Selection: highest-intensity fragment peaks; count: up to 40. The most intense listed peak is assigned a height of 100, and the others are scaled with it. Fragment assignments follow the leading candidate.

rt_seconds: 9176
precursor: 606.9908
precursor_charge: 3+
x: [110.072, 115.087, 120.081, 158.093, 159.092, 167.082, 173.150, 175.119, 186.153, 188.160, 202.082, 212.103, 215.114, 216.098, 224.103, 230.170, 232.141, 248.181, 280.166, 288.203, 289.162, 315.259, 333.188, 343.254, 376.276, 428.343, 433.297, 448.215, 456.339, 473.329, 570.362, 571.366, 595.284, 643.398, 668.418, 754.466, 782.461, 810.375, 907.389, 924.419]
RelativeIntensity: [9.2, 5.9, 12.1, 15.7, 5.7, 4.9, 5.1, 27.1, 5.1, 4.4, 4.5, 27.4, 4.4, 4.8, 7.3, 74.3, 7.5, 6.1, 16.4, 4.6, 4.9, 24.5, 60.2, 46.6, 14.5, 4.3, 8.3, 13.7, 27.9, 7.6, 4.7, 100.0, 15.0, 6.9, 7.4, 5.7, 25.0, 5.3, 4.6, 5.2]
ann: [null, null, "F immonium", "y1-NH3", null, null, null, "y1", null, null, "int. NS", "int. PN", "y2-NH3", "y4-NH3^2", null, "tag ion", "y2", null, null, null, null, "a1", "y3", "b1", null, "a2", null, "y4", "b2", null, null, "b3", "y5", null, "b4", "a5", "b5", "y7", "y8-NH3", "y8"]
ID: (+229.16)-IIDPNINSQFDTGR
Confidence: near certain, 99%
Modifications: a TMT 6/10/11-plex tag on the N-terminus | Precursor error: +1.7 ppm | Cleavages seen: 12 of 13 | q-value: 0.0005

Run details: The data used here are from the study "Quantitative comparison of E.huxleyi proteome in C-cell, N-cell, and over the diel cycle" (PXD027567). The sample was prepared from Emiliania huxleyi. Protease: trypsin. MS instrument: Q Exactive HF | fragmentation: HCD.